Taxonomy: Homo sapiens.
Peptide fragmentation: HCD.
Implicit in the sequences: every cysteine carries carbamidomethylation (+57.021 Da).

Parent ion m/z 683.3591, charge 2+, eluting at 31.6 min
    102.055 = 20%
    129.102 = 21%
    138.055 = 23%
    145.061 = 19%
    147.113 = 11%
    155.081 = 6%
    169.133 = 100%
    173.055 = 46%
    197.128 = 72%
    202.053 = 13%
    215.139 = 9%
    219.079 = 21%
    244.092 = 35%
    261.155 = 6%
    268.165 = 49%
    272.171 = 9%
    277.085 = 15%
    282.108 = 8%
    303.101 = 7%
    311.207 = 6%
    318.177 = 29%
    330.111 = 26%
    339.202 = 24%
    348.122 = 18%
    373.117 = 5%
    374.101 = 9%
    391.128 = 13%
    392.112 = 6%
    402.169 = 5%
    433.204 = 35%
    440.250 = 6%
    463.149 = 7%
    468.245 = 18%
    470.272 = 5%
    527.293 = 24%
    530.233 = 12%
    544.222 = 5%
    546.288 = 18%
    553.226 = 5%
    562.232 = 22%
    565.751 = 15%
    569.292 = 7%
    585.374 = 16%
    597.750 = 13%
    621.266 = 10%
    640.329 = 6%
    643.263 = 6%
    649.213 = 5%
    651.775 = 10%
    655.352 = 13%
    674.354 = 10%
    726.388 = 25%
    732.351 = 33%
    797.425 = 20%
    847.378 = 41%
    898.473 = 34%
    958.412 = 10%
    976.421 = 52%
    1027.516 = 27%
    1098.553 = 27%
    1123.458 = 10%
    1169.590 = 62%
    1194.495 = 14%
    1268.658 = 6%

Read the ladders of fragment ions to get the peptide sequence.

The neutral mass is 1364.704 Da for the 2+ precursor at m/z 683.3591.

y-ion series, C-terminus onward, starting at 19.018 (water plus a proton):
y2 272.171: +253.153 = a mass that would fit P + R
y4 470.272: +198.101 = a mass that would fit P + T
y5 527.293: +57.021 = G
y6 655.352: +128.059 = Q
y7 726.388: +71.036 = A
y8 797.425: +71.037 = A
y9 898.473: +101.048 = T
y10 1027.516: +129.043 = E
y11 1098.553: +71.037 = A
y12 1169.590: +71.037 = A
y13 1268.658: +99.068 = V
Spacing between the final y ion and MH+: 97.05 = P

b series, N-terminal end first, starting from the mass of a proton (1.007):
b2 197.128: +196.121 = a mass that would fit P + V
b3 268.165: +71.037 = A
b4 339.202: +71.037 = A
b5 468.245: +129.043 = E
b6 569.292: +101.047 = T
b7 640.329: +71.037 = A

These steps get as far as PVAAETAAQG{198.101}{253.153}, leaving the gaps open.

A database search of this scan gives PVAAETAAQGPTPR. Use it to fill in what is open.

198.101: PT, 198.100 by calculation
253.153: PR, 253.154 by calculation
The whole peptide comes to 1364.705 Da, against 1364.704 measured.

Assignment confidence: almost certain
Fragment matches: 102.055 = imm(E), 155.081 = internal GP, 169.133 = a2, 197.128 = b2, 268.165 = b3, 272.171 = y2, 311.207 = a4, 339.202 = b4, 440.250 = a5, 468.245 = b5, 470.272 = y4, 527.293 = y5, 569.292 = b6, 640.329 = b7, 655.352 = y6, 674.354 = p-18^2, 726.388 = y7, 797.425 = y8, 898.473 = y9, 1027.516 = y10, 1098.553 = y11, 1169.590 = y12, 1268.658 = y13